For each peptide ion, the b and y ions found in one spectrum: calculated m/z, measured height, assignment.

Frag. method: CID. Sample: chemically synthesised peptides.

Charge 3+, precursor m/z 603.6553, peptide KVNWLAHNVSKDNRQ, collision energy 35
209.114	2	y3++
228.171	4	b2
303.178	2	y2
321.192	1	b5++
342.214	2	b3
374.191	7	y6++
417.220	53	y3
425.240	12	b7++
480.746	13	y8++
482.262	39	b8++
528.293	8	b4
531.796	45	b9++
532.247	45	y4
549.276	32	y9++
575.312	21	b10++
584.794	18	y10++
639.359	10	b11++
641.337	27	y11++
641.377	27	b5
660.342	15	y5
696.873	40	b12++
712.414	11	b6
734.376	30	y12++
747.374	49	y6
753.894	11	b13++
791.398	100	y13++
831.945	99	b14++
840.932	66	y14++
846.443	24	y7
849.473	12	b7
960.486	8	y8
963.516	3	b8
1062.584	4	b9
1097.545	2	y9
1149.616	2	b10
1168.582	2	y10
1277.711	1	b11
1281.666	1	y11
1467.745	1	y12
1506.781	1	b13

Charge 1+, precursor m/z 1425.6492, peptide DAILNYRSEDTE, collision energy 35
413.239	1	b4
527.282	1	b5
580.210	1	y5
690.346	1	b6
736.311	1	y6
846.447	4	b7
899.374	2	y7
933.479	1	b8
1013.417	1	y8
1062.521	33	b9
1126.501	1	y9
1177.548	100	b10
1239.585	1	y10
1278.596	3	b11
1310.622	67	y11

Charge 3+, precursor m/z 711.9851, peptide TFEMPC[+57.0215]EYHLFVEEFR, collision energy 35
226.119	1	y3++
249.123	7	b2
322.187	1	y2
340.174	1	y5++
378.166	8	b3
451.230	1	y3
470.250	1	y7++
509.206	5	b4
538.780	1	y8++
580.273	1	y4
598.231	1	b9++
606.259	1	b5
620.311	3	y9++
654.773	1	b10++
679.341	2	y5
684.833	1	y10++
728.307	1	b11++
764.848	2	y11++
777.841	1	b12++
813.375	68	y12++
826.409	1	y6
842.363	1	b13++
878.895	33	y13++
895.332	1	b7
906.884	1	b14++
939.493	1	y7
943.416	100	y14++
980.418	1	b15++
1016.950	1	y15++
1058.396	1	b8
1076.552	1	y8
1195.455	1	b9
1239.616	1	y9
1308.539	1	b10
1368.658	1	y10
1455.607	1	b11
1528.689	1	y11
1625.742	1	y12

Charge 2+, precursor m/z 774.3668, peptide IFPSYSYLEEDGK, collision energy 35
261.160	3	b2
319.161	1	y3
358.213	1	b3
427.201	1	y7++
445.245	1	b4
448.204	1	y4
470.717	1	y8++
552.248	1	y9++
577.246	1	y5
608.308	1	b5
644.291	100	y11++
690.330	1	y6
695.340	1	b6
717.825	5	y12++
853.394	1	y7
858.403	1	b7
940.426	3	y8
971.487	1	b8
1100.530	1	b9
1103.489	1	y9
1190.521	1	y10
1229.573	1	b10
1287.574	23	y11
1344.599	1	b11
1401.621	1	b12
1434.642	1	y12

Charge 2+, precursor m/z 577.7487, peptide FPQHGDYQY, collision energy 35
182.081	7	y1
245.128	1	b2
284.137	1	b5++
310.140	5	y2
341.651	1	b6++
373.187	1	b3
391.659	1	y6++
423.182	5	b7++
455.688	1	y7++
473.203	31	y3
487.212	100	b8++
504.215	6	y8++
510.246	5	b4
567.267	1	b5
588.230	1	y4
645.251	2	y5
682.294	11	b6
782.310	3	y6
845.358	17	b7
910.369	1	y7
973.416	28	b8
1007.422	1	y8

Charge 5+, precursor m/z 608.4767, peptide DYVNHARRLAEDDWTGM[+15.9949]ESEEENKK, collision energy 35
173.436	1	y4+++
195.129	1	y3++
216.450	2	y5+++
259.464	2	y6+++
275.208	1	y2
279.098	14	b2
286.140	1	b7+++
315.138	4	b5++
324.172	3	y5++
331.489	1	y8+++
338.174	1	b8+++
375.869	1	b9+++
378.166	3	b3
380.501	2	y9+++
389.251	4	y3
399.508	4	y10+++
399.548	4	b10+++
428.707	2	b7++
432.209	10	y7++
433.191	12	y11+++
442.562	4	b11+++
480.904	8	b12+++
492.209	3	b4
495.217	14	y12+++
496.730	8	y8++
506.757	5	b8++
519.246	31	b13+++
563.299	7	b9++
570.248	31	y9++
581.273	69	b14+++
598.759	97	y10++
598.818	97	b10++
629.268	10	b5
633.963	6	b16+++
647.336	9	y5
649.282	100	y11++
663.339	9	b11++
676.290	6	y17+++
682.974	18	b17+++
700.305	13	b6
720.853	19	b12++
725.989	14	b18+++
742.322	20	y12++
754.999	7	b19+++
776.378	10	y6
778.366	95	b13++
799.836	11	y13++
841.028	6	b21+++
856.406	2	b7
857.349	22	y14++
863.411	9	y7
871.406	44	b14++
887.737	2	y22+++
921.870	5	y15++
921.930	5	b15++
922.056	5	b23+++
950.440	6	b16++
957.389	2	y16++
964.755	1	b24+++
992.453	3	y8
1012.507	1	b8
1088.479	2	b18++
1091.981	1	y18++
1196.510	1	y10
1196.517	1	b20++
1196.628	1	b10
1261.038	1	b21++
1380.636	1	y23++

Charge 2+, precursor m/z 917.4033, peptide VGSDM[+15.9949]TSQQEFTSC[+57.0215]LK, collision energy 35
260.197	2	y2
359.156	9	b4
420.228	23	y3
506.192	11	b5
507.260	58	y4
607.239	8	b6
608.307	65	y5
614.287	3	y10++
694.271	4	b7
738.329	14	y12++
755.376	91	y6
795.842	11	y13++
822.330	18	b8
839.358	14	y14++
867.869	28	y15++
884.418	77	y7
950.388	13	b9
1012.477	70	y8
1079.431	20	b10
1140.535	47	y9
1226.499	19	b11
1227.567	100	y10
1327.547	10	b12
1328.615	59	y11
1414.579	7	b13
1475.651	18	y12
1574.610	4	b14
1590.677	2	y13
1677.709	1	y14
1687.694	8	b15
1734.731	1	y15

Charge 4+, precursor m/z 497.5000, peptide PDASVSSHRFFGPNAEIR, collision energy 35
175.119	5	y1
209.126	1	y3++
213.087	11	b2
244.645	2	y4++
284.124	7	b3
288.203	69	y2
301.666	1	y5++
313.154	5	b9+++
350.193	29	y6++
362.177	4	b10+++
371.156	5	b4
378.704	5	y7++
402.884	4	y10+++
411.200	11	b11+++
417.246	27	y3
430.207	30	b12+++
452.238	9	y8++
462.558	12	b13+++
469.228	10	b9++
470.225	10	b5
477.581	12	y12+++
488.283	73	y4
506.592	6	y13+++
524.251	26	b15+++
525.772	4	y9++
542.762	8	b10++
557.257	2	b6
592.304	56	y16+++
602.326	32	y5
603.823	16	y10++
616.296	16	b11++
630.647	67	y17+++
644.807	100	b12++
672.352	19	y11++
693.333	3	b13++
699.378	6	y6
715.868	16	y12++
750.355	29	b14++
756.400	6	y7
759.384	15	y13++
781.348	1	b8
785.873	15	b15++
808.918	1	y14++
850.395	2	b16++
852.434	3	y15++
903.468	1	y8
937.449	1	b9
1050.537	1	y9
1231.585	1	b11
1343.697	1	y11

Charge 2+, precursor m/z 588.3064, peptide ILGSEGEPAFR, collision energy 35
175.119	1	y1
227.175	17	b2
284.197	5	b3
310.164	1	y5++
322.187	2	y2
371.229	3	b4
393.224	1	y3
403.196	1	y7++
446.712	1	y8++
475.222	7	y9++
490.277	53	y4
500.271	10	b5
531.764	23	y10++
557.293	2	b6
619.320	7	y5
676.341	50	y6
686.336	17	b7
783.388	1	b8
805.384	19	y7
854.425	2	b9
892.416	10	y8
949.437	100	y9
1001.494	3	b10
1062.521	3	y10

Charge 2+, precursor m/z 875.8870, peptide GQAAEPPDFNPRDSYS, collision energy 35
257.124	1	b3
269.113	1	y2
328.162	2	b4
356.145	1	y3
457.204	15	b5
471.172	1	y4
493.222	1	y8++
550.736	1	y9++
554.257	1	b6
599.262	1	y10++
627.273	1	y5
647.789	93	y11++
651.310	1	b7
698.318	1	b13++
712.310	2	y12++
724.326	13	y6
741.834	4	b14++
747.828	3	y13++
766.337	2	b8
783.347	7	y14++
823.366	29	b15++
838.369	9	y7
847.376	1	y15++
913.405	5	b9
985.437	5	y8
1027.448	8	b10
1100.464	2	y9
1124.501	1	b11
1197.517	6	y10
1280.602	1	b12
1294.570	100	y11
1395.629	1	b13
1423.612	6	y12
1482.661	1	b14
1494.650	2	y13
1565.687	1	y14
1645.724	1	b15

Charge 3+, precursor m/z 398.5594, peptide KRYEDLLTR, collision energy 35
138.587	1	y2++
143.105	1	b2++
175.119	12	y1
195.129	7	y3++
251.671	4	y4++
276.167	52	y2
285.203	2	b2
289.158	4	b4++
309.184	1	y5++
346.672	31	b5++
373.706	1	y6++
389.251	100	y3
403.214	2	b6++
448.267	1	b3
455.237	3	y7++
459.756	5	b7++
502.335	31	y4
510.280	18	b8++
533.288	16	y8++
577.309	2	b4
617.362	8	y5
692.336	3	b5
746.404	1	y6
805.420	2	b6
909.468	1	y7
918.504	1	b7

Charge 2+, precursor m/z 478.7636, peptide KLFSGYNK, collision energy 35
147.113	2	y1
241.124	1	y4++
242.186	7	b2
261.156	5	y2
284.640	1	y5++
358.174	1	y6++
389.255	8	b3
405.711	1	b7++
414.716	1	y7++
424.219	2	y3
481.241	1	y4
533.308	4	b5
568.273	24	y5
696.372	8	b6
715.341	100	y6
810.414	11	b7
828.425	93	y7

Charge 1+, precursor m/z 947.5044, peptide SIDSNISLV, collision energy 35
316.150	2	b3
318.202	1	y3
403.182	2	b4
431.286	2	y4
517.225	10	b5
545.329	2	y5
630.309	64	b6
632.361	2	y6
717.341	27	b7
747.388	4	y7
830.425	100	b8
860.472	1	y8